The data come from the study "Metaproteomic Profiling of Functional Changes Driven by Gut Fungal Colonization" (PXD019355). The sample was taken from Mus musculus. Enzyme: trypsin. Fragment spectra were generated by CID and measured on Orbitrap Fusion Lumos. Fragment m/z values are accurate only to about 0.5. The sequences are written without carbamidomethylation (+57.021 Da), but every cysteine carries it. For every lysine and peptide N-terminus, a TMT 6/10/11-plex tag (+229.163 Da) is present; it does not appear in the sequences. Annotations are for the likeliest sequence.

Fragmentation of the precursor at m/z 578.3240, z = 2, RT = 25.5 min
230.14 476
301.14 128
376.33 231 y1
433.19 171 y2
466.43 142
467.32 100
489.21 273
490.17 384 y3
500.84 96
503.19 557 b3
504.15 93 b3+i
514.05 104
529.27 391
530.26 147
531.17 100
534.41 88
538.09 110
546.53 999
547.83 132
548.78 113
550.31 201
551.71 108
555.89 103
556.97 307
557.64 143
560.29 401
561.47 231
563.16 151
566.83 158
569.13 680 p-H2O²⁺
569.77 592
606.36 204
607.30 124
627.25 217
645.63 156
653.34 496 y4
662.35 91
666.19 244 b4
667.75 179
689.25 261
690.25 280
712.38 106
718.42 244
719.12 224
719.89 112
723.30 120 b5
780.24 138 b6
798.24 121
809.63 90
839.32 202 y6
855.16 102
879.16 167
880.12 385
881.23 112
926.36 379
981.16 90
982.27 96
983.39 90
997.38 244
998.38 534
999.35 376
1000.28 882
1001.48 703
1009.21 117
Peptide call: SGEYGGK (probable, 95%)
Modified residues: only the fixed ones
Elemental formula: C45[13C]8H84N10[15N]2O16
Explained intensity: 21%
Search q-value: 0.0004
Protein match: Zymogen granule membrane protein 16 (Zg16, Q8K0C5)
Neutral mass: 1154.633 Da